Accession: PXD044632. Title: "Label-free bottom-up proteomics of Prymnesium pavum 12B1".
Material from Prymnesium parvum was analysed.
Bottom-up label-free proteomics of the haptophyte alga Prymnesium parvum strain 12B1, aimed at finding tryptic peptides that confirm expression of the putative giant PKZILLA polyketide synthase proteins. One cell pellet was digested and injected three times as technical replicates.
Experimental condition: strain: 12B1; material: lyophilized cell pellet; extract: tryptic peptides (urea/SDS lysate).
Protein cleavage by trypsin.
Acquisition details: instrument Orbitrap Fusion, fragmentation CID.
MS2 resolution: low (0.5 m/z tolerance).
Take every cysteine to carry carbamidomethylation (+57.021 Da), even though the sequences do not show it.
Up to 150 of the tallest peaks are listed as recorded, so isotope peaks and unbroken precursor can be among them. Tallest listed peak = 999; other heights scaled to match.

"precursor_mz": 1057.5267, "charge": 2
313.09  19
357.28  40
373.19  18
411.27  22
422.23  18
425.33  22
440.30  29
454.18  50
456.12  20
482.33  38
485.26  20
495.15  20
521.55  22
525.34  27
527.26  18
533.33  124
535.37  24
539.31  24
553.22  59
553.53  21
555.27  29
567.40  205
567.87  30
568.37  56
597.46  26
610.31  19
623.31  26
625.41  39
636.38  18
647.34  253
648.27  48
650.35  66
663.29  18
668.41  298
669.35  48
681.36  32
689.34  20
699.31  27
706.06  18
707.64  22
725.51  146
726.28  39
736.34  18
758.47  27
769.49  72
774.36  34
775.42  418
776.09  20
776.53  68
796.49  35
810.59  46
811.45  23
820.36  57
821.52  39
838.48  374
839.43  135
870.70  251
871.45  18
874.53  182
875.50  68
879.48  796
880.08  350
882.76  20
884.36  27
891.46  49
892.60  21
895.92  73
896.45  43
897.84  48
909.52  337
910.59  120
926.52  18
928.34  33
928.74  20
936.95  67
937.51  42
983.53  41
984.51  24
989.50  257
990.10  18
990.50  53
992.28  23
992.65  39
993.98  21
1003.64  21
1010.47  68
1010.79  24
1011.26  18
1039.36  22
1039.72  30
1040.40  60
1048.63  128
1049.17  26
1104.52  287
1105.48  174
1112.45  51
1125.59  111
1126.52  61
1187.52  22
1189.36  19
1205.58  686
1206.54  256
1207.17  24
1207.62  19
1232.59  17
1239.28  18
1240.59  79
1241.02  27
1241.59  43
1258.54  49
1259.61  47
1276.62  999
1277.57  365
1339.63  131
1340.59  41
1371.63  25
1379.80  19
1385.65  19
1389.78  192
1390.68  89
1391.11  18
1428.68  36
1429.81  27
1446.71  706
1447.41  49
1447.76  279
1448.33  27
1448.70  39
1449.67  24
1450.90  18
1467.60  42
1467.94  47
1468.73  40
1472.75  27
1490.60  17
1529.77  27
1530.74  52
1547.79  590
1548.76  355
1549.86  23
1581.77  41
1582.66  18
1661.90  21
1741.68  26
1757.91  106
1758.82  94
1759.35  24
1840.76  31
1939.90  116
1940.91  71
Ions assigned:
- 533.33: y4
- 647.34: y5 +N
- 775.42: y6 +Q
- 874.53: y7 +V
- 989.50: y8 +D
- 1104.52: y9 +D
- 1205.58: y10 +T
- 1276.62: y11 +A
- 1389.78: y12 +L
- 1446.71: y13 +G
- 1547.79: y14 +T
- 774.36: y14++
- 1757.91: y16 +PI
- 879.48: y16++
- 936.95: y17++ +D
- 357.28: b4
- 454.18: b5 +P
- 567.40: b6 +I
- 668.41: b7 +T
- 725.51: b8 +G
- 838.48: b9 +L
- 909.52: b10 +A
- 1125.59: b12 +TD
- 1240.59: b13 +D
- 1339.63: b14 +V
- 1581.77: b16 +QN
- 1939.90: b19 +CVV
- 758.47: y6-NH3
- 1187.52: y10-H2O
- 1258.54: y11-H2O
- 1371.63: y12-H2O
- 1428.68: y13-H2O
- 1529.77: y14-H2O
- 1530.74: y14-NH3
- 870.70: y16-H2O++
- 650.35: b7-H2O
- 891.46: b10-H2O
- 992.65: b11-H2O
- 539.31: a6
- 810.59: a9
- 1048.63: p-H2O++
- 648.27: y5 isotope
- 669.35: b7 isotope
- 839.43: b9 isotope
- 875.50: y7 isotope
- 892.60: b10-H2O isotope
- 910.59: b10 isotope
- 1105.48: y9 isotope
- 1126.52: b12 isotope
- 1206.54: y10 isotope
- 1277.57: y11 isotope
- 1340.59: b14 isotope
- 1390.68: y12 isotope
- 1429.81: y13-H2O isotope
- 1548.76: y14 isotope
- 1582.66: b16 isotope
- 1758.82: y16 isotope
- 1940.91: b19 isotope
Ranking:
  AGIDPITGLATDDVQNCVVR, probability 0.99
Elemental formula: C88H148N26O32S | Theoretical neutral mass: 2113.0474 Da | Mass error: -4.0 ppm | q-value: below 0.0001 | Source protein: Fibronectin type-III domain-containing protein (AB1Y20_011442, A0AB34ILV7) | Observed mass: 2113.039 Da